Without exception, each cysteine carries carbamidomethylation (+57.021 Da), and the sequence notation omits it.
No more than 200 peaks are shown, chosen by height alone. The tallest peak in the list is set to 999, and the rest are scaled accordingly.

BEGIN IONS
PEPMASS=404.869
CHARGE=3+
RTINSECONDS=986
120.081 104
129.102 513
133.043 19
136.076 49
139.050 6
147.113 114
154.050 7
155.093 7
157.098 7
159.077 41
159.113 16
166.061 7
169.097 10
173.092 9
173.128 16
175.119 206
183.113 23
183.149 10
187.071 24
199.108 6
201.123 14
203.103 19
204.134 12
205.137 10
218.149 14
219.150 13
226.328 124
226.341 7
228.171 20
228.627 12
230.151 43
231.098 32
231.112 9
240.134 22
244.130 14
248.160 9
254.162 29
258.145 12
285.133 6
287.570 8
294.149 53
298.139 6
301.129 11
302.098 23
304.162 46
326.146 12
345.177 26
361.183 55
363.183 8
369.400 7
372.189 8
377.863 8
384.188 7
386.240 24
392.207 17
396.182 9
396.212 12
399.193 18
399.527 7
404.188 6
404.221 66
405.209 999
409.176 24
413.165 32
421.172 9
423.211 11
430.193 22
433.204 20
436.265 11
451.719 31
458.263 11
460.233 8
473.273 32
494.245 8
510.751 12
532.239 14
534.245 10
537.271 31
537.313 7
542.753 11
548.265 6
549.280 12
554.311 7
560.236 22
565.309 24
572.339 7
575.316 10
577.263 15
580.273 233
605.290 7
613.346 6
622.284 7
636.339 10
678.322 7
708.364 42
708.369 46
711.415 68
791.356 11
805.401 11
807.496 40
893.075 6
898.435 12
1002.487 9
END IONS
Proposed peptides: {"KGEDFVKN(deam)M(ox)K": 0.99}
Chemical formula: C52H85N13O18S
Calculated mass: 1211.5856 Da
Bond coverage: 8 of 9
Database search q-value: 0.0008
Neutral mass: 1211.585 Da
Fragment ions: 147.113: y1, 294.149: y2, 409.176: y3, 537.271: y4, 636.339: y5, 392.207: y6^2+, 898.435: y7, 542.753: y9^2+, 430.193: b4, 577.263: b5, 460.233: b8^2+, 129.102: y1-18, 230.151: y2-64, 345.177: y3-64, 473.273: y4-64, 572.339: y5-64, 510.751: y9-64^2+, 534.245: y9-17^2+, 169.097: b2-17, 298.139: b3-17, 413.165: b4-17, 560.236: b5-17, 451.719: b8-17^2+, 1002.487: b9-64, 399.193: precursor-17^3+, 120.081: imm(F), 399.527: precursor-17^3+ isotope

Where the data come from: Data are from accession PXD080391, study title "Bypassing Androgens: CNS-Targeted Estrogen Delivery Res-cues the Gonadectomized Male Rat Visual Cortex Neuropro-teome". The sample comes from Rattus norvegicus. Sample conditions: strain: Brown Norway; material: visual cortex. Protein cleavage by trypsin. MS used: Orbitrap Exploris 480.